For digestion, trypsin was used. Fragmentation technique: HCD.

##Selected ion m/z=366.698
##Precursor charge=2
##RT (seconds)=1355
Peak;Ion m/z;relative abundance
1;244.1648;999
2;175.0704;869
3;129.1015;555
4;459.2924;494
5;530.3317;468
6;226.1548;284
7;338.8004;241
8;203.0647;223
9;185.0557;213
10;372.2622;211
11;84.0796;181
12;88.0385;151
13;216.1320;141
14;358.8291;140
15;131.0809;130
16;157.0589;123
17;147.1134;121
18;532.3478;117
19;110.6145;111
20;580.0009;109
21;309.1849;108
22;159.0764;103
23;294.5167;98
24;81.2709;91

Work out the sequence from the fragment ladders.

The precursor at m/z 366.698, charge 2+, has a neutral mass of 731.381 Da.

The y ladder begins at 19.018 (water plus a proton) and is read from the C-terminus:
y1 147.1134: +128.0956 = K
y2 244.1648: +97.0514 = P
y3 372.2622: +128.0974 = K
y4 459.2924: +87.0302 = S
y5 530.3317: +71.0393 = A
MH+ minus the last y ion: 202.06 = possibly D + S (order not shown)

What the steps support is {202.06}ASKPK; they leave the rest open.

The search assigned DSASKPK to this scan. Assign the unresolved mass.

202.06: DS, 202.059 by calculation
Its calculated mass is 731.381 Da, and the precursor gives 731.381.

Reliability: 0.99
Ions assigned: immonium K-17 at 84.0796, a1 at 88.0385, y1-18 at 129.1015, internal SA-28 at 131.0809, y1 at 147.1134, internal SA at 159.0764, a2 at 175.0704, b2-18 at 185.0557, b2 at 203.0647, y2-18 at 226.1548, y2 at 244.1648, y6^2 at 309.1849, y3 at 372.2622, y4 at 459.2924, y5 at 530.3317